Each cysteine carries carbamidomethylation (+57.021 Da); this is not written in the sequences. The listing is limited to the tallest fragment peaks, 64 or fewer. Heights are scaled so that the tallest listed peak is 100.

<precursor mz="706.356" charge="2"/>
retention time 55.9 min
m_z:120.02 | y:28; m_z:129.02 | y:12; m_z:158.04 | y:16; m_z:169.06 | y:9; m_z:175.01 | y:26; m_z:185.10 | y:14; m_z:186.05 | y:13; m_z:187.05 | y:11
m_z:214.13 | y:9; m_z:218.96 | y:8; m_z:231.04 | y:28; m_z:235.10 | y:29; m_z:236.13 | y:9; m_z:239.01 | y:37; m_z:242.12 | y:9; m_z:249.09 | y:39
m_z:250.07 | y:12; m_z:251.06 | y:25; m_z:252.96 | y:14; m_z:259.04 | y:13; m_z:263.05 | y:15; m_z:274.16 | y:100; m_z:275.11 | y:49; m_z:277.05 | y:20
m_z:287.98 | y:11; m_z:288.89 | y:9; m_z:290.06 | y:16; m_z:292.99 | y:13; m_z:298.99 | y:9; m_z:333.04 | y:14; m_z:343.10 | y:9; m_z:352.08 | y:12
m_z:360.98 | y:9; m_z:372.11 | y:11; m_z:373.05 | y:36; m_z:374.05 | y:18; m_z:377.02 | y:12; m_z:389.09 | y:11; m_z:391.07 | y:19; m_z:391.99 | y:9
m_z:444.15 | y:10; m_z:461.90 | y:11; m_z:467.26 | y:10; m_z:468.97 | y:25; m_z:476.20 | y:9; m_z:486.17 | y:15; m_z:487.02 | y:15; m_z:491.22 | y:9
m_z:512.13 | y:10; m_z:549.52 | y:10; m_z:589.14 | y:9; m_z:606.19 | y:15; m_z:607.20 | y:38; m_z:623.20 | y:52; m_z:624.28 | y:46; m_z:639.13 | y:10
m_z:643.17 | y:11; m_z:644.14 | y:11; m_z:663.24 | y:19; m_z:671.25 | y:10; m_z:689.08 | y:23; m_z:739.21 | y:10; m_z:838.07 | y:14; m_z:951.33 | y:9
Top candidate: unassigned

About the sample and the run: Organisms in this study: Vibrio cholerae O1 biovar El Tor str. N16961 and Vibrio phage ICP1_2006_E. Conditions of this sample: strain: ICP1_2006_Dha_E deltaCRISPR deltacas2-3; material: purified ICP1 virions; genotype: PLE-negative host; treatment: infection with ICP1_2006_Dha_E deltaCRISPR deltacas2-3 at MOI 2.5. The protease used was trypsin. The measurements used Orbitrap Fusion Lumos as the mass spectrometer and HCD for fragmentation. MS2 resolution: low (0.5 m/z tolerance).